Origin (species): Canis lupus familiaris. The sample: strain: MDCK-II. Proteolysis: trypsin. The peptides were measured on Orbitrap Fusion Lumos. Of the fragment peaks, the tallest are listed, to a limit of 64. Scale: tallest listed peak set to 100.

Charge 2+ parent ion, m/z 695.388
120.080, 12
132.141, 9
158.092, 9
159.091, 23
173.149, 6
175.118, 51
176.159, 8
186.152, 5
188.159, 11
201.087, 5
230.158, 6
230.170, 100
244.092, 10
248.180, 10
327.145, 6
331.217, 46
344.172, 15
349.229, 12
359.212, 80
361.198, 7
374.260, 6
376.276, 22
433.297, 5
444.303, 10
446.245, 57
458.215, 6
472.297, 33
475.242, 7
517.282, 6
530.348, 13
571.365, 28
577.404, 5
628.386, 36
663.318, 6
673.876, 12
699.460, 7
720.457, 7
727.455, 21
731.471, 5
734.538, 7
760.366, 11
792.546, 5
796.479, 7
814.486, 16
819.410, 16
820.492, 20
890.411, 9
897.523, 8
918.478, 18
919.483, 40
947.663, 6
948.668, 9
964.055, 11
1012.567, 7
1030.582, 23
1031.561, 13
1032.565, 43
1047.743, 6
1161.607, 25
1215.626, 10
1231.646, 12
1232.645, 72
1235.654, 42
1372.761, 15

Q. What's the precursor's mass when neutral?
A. That works out to 1388.761 Da: (m/z − 1.00728) × 2.

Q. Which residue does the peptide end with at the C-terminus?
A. Arginine (R).

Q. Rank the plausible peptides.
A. [TMT6plex]-EIVGVSTNWR (confidence 99%)

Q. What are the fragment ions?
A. 230.170 tag ion | 359.212 b1 | 175.118 y1 | 331.217 a1 | 628.386 b4 | 472.297 b2 | 571.365 b3 | 159.091 W immonium | 727.455 b5 | 918.478 y8 | 819.410 y7 | 814.486 b6 | 344.172 y2-NH3 | 1031.561 y9 | 444.303 a2 | 158.092 y1-NH3 | 897.523 b7-H2O | 361.198 y2 | 796.479 b6-H2O | 475.242 y3 | 699.460 a5 | 458.215 y3-NH3 | 663.318 y5

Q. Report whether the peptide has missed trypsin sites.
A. The peptide contains none.

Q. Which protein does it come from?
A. Acyl-CoA thioesterase 9 (ACOT9, A0A8C0N8K0), residues 61 to 70.